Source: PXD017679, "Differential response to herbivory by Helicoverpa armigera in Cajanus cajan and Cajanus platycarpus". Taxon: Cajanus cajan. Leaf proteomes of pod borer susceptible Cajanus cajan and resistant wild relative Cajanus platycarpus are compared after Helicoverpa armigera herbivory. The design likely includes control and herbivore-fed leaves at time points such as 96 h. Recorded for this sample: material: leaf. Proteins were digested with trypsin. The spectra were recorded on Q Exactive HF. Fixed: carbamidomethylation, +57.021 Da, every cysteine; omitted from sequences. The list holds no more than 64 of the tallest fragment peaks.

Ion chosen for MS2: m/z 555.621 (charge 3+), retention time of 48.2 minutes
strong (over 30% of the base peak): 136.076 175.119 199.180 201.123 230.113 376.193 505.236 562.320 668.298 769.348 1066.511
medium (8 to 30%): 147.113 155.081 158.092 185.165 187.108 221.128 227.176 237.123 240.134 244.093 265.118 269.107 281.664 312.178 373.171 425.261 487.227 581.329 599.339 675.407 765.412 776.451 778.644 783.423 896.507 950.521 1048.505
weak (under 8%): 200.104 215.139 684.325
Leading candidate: LLEKDPSLTYESNR
Estimated confidence: 0.99
Mods: none | Formula: C72H117N19O26 | Explained intensity: 72% | Bond coverage: 8 of 13 | Protein match: Insulin-degrading enzyme (KK1_033970, A0A151RPQ3) | Position in protein: 930-943 | Protein's organism: Cajanus cajan | Observed mass: 1663.841 Da | Order taken from the database: E3-D5, P6-S7, S12-N13
Assigned peaks: 175.119 [y1]; 376.193 [y3]; 505.236 [y4]; 668.298 [y5]; 769.348 [y6]; 1066.511 [y9]; 227.176 [b2]; 599.339 [b5]; 783.423 [b7]; 896.507 [b8]; 158.092 [y1-NH3]; 487.227 [y4-H2O]; 1048.505 [y9-H2O]; 581.329 [b5-H2O]; 765.412 [b7-H2O]; 199.180 [a2]; 201.123 [SL internal]; 215.139 [LT internal]; 237.123 [TY-CO internal]; 265.118 [TY internal]; 373.171 [EKD internal]; 136.076 [immonium Y]